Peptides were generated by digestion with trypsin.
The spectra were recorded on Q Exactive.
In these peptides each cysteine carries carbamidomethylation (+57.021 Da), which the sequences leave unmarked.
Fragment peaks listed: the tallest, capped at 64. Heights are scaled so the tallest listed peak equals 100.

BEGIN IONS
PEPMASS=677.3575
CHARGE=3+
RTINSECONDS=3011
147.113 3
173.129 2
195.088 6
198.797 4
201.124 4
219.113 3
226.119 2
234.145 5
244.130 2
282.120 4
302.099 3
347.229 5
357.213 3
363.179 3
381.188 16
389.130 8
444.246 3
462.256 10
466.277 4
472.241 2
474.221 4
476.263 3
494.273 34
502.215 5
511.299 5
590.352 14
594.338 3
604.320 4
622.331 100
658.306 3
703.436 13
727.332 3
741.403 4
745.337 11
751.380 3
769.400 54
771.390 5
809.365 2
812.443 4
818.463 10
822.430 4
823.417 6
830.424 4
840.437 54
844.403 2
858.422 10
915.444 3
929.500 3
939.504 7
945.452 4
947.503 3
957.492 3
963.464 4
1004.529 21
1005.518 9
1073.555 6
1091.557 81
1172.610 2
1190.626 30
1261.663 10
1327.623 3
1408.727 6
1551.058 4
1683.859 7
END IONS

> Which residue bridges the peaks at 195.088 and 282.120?
That is a gap of 87.032, so it matches serine (S) (residue mass 87.032).

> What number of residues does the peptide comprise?
Number of residues: 19.

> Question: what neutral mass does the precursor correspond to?
Applying (m/z − 1.00728) × 3 yields 2029.051 Da.

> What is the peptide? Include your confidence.
* HGSVIQFAVSGEDIKDLSK, probability 99%

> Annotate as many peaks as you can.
[(147.113, "y1"), (234.145, "y2"), (347.229, "y3"), (462.256, "y4"), (590.352, "y5"), (703.436, "y6"), (818.463, "y7"), (947.503, "y8"), (1004.529, "y9"), (1091.557, "y10"), (1190.626, "y11"), (1261.663, "y12"), (1408.727, "y13"), (195.088, "b2"), (282.120, "b3"), (381.188, "b4"), (494.273, "b5"), (622.331, "b6"), (769.400, "b7"), (840.437, "b8"), (939.504, "b9"), (1327.623, "b13"), (444.246, "y4-H2O"), (929.500, "y8-H2O"), (1073.555, "y10-H2O"), (1172.610, "y11-H2O"), (363.179, "b4-H2O"), (476.263, "b5-H2O"), (604.320, "b6-H2O"), (822.430, "b8-H2O"), (823.417, "b8-NH3"), (466.277, "a5"), (594.338, "a6"), (741.403, "a7"), (812.443, "a8"), (173.129, "internal LS-CO"), (201.124, "internal LS"), (219.113, "internal FA"), (244.130, "internal KD"), (302.099, "internal GED"), (357.213, "internal DIK"), (389.130, "internal SGED"), (472.241, "internal DIKD")]

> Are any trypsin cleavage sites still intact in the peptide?
1: after K15.